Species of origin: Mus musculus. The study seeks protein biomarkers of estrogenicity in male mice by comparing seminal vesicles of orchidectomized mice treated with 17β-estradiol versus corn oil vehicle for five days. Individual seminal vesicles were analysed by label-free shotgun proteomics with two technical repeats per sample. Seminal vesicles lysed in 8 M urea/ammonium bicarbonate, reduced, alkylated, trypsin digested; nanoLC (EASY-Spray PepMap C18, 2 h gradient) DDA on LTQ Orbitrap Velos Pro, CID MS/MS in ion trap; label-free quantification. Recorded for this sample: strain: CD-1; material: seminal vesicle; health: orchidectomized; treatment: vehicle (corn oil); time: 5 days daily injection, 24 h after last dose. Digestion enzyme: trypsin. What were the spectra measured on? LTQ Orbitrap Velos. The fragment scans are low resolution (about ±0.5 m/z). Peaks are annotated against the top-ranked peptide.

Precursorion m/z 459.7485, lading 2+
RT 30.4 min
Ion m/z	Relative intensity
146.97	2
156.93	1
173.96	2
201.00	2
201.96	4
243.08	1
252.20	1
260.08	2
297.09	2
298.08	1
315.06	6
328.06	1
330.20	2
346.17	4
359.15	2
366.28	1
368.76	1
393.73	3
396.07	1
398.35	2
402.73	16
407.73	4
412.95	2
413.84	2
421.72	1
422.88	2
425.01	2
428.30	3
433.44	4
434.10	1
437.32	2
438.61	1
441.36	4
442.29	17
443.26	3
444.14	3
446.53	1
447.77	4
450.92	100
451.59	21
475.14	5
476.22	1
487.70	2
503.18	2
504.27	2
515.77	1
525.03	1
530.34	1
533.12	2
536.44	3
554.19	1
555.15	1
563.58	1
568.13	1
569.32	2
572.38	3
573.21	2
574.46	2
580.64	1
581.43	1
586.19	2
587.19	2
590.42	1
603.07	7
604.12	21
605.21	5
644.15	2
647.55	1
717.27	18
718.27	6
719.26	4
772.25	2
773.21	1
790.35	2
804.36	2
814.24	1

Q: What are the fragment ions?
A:
346.17: y3 +AKK
475.14: y4 +E
604.12: y5 +E
717.27: y6 +L
359.15: y6^2
804.36: y7 +S
402.73: y7^2
201.96: b2 +NS
315.06: b3 +L
444.14: b4 +E
644.15: b6 +EA
772.25: b7 +K
586.19: y5-H2O
173.96: a2
450.92: p-H2O^2
451.59: p-NH3^2
476.22: y4 iso1
605.21: y5 iso1
718.27: y6 iso1
773.21: b7 iso1

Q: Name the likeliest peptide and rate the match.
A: NSLEEAKK
Confidence: firm, 99%

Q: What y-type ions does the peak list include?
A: y3, y4, y5, y6 and y7.

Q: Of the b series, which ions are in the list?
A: b2, b3, b4, b6 and b7.

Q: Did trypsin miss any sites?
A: 1, C-terminal to K7.

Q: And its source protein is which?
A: Clusterin (Clu, Q06890), residues 71 to 78.